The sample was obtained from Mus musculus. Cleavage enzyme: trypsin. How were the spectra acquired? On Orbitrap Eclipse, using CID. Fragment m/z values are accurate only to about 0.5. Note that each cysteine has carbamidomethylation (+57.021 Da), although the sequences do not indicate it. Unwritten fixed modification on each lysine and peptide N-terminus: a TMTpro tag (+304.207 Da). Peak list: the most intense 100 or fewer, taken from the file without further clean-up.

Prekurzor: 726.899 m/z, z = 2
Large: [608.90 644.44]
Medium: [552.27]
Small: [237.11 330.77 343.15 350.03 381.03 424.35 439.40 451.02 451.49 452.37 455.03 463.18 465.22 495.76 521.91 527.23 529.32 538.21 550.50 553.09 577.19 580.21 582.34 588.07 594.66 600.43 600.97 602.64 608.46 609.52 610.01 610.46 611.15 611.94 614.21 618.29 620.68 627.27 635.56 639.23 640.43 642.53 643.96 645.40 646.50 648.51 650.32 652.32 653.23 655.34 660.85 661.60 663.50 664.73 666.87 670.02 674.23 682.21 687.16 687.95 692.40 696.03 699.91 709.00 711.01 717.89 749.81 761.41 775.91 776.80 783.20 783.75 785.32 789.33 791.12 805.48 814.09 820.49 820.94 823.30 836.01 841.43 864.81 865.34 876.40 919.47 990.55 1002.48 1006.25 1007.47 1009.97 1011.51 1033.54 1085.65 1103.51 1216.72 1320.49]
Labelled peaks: 1103.51: b7, 717.89: p-H2O++, 990.55: b6, 761.41: b4, 648.51: b3, 692.40: y6
Proposed peptide: DEVLDNLLAF
Certainty: 85%
Modifications: only the fixed ones | Monoisotopic mass: 1451.7833 Da | Bonds covered: 4 of 9 | Protein's organism: Mus musculus | Measured neutral mass: 1451.783 Da | Order taken from the database: D1-V3, D5-N6, L8-F10